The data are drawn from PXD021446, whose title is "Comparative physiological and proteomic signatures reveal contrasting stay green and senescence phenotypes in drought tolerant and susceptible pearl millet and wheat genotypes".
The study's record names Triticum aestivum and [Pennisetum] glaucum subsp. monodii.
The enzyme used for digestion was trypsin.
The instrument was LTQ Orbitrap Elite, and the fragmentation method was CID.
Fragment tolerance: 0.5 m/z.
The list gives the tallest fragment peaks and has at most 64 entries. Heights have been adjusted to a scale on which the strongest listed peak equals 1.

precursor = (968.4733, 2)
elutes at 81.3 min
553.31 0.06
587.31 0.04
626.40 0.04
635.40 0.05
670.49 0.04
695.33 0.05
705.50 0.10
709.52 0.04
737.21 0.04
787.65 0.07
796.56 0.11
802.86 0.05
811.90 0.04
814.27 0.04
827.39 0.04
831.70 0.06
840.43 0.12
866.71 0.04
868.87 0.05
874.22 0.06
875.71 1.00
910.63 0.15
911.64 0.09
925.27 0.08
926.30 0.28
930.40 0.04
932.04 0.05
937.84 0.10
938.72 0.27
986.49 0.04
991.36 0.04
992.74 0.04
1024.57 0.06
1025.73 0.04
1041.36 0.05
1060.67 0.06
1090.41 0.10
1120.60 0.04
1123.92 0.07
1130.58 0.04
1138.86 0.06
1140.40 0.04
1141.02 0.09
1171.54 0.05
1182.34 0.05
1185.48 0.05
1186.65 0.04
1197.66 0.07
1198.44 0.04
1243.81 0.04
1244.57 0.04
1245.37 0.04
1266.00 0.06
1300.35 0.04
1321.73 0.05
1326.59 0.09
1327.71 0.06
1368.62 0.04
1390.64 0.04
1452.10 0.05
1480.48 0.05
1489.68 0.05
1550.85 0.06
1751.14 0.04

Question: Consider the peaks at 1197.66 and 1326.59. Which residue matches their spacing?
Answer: For a gap of 128.93, the match is glutamate (E), with residue mass 129.04.

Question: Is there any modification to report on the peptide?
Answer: The answer is no.

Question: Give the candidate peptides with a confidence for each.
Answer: SVPYYEGDDNPNVVVLR
Probability correct: 99%
Alternative assignments: nothing close

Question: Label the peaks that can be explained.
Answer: {"910.63": "y8", "1197.66": "y11 +GDD", "1326.59": "y12 +E", "1489.68": "y13 +Y", "875.71": "y15++ +PY", "925.27": "y16++ +V", "1140.40": "b10", "796.56": "y7 or b7", "911.64": "y8 M+1", "1327.71": "y12 M+1"}

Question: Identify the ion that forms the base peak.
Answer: m/z 875.71 is labelled y15++, which refers to the last 15 residues (PYYEGDDNPNVVVLR), charge 2+.